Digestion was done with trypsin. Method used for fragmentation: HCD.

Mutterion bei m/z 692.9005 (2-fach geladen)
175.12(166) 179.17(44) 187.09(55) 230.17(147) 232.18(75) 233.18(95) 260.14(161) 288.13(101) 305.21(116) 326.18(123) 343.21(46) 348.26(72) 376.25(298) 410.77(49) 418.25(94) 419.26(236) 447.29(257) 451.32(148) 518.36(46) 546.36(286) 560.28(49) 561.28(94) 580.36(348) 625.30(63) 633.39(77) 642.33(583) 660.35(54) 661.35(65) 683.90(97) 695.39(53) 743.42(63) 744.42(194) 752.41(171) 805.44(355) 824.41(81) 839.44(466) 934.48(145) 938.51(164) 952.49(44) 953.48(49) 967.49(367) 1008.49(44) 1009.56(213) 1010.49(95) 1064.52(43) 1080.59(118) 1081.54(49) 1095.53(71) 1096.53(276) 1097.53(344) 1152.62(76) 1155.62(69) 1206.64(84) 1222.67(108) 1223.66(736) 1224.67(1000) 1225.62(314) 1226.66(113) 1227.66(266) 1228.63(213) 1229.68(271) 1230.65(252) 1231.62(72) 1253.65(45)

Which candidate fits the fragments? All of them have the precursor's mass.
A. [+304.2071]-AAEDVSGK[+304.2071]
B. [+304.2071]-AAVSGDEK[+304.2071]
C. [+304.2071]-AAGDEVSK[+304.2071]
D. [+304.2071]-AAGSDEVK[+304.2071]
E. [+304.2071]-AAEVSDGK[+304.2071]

Candidate B, [+304.2071]-AAVSGDEK[+304.2071].

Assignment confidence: very high, 99%
Annotation:
y1 451.32
y2 580.36
y3 695.39
y4 752.41
y5 839.44
y6 938.51
y7 1009.56
b1 376.25
b2 447.29
b3 546.36
b4 633.39
b6 805.44
b7 934.48
a1 348.26
a3 518.36
precursor-18^2+ 683.90
whole tag 305.21
Further peaks fit a co-eluting peptide: [+304.2071]-NPIDQGNPAR (2+), giving y1 175.12, y3 343.21, y6 642.33, b4 744.42, y9 967.49